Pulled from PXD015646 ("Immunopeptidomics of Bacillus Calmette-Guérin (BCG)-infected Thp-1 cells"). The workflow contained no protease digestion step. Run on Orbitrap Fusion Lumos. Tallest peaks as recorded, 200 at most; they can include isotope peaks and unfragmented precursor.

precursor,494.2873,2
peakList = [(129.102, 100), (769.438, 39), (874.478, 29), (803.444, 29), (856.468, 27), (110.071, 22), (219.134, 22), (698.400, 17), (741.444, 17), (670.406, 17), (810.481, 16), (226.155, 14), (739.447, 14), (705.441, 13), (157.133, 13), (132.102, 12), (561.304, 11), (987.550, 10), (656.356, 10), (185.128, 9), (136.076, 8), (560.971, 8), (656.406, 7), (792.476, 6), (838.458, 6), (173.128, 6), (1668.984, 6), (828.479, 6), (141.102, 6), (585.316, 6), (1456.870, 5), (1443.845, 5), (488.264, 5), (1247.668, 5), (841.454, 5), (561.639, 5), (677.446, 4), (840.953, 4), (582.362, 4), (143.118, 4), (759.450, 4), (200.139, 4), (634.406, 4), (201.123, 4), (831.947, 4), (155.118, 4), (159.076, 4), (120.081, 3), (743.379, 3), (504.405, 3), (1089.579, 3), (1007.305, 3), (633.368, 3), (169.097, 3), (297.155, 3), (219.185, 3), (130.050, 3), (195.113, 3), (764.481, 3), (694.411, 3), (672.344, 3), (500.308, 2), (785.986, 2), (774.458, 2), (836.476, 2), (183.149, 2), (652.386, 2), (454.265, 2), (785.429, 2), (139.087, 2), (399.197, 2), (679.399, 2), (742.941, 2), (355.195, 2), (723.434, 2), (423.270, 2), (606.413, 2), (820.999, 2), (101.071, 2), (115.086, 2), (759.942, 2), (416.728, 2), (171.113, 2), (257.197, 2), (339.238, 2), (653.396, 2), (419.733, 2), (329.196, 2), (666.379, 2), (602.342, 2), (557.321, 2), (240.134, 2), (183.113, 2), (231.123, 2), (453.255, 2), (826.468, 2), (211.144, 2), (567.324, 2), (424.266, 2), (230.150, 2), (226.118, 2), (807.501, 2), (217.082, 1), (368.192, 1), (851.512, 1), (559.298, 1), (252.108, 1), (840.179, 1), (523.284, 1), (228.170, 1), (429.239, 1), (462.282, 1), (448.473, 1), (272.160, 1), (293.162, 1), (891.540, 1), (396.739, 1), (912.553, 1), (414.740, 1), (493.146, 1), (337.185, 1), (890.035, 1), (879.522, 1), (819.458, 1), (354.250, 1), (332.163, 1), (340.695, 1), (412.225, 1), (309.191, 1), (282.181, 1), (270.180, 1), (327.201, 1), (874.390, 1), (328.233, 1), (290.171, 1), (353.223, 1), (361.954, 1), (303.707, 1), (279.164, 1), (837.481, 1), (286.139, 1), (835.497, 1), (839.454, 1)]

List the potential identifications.
LAM(+15.99)RPLASL
Match probability: 0.99
Alternative assignments: none close

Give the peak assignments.
mz,ion
132.102,y1
157.133,a2
185.128,b2
201.123,y2-H2O
219.134,y2
272.160,y3-H2O
282.181,int. PLA
290.171,y3
293.162,b5 2+
332.163,b3
340.695,b6-H2O 2+
419.733,b8-H2O 2+
424.266,b4-CH4SO
488.264,b4
500.308,y5
557.321,a5
585.316,b5
634.406,b6-CH4SO
656.406,y6
670.406,a6
698.400,b6
705.441,b7-CH4SO
739.447,y7-CH4SO
741.444,a7
769.438,b7
785.429,y7-H2O
792.476,b8-CH4SO
803.444,y7
810.481,y8-CH4SO
828.479,a8
838.458,b8-H2O
839.454,b8-H2O isotope
856.468,b8
874.478,y8

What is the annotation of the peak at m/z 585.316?
The m/z 585.316 peak is b5, meaning the first 5 residues (LAMRP), charge 1+.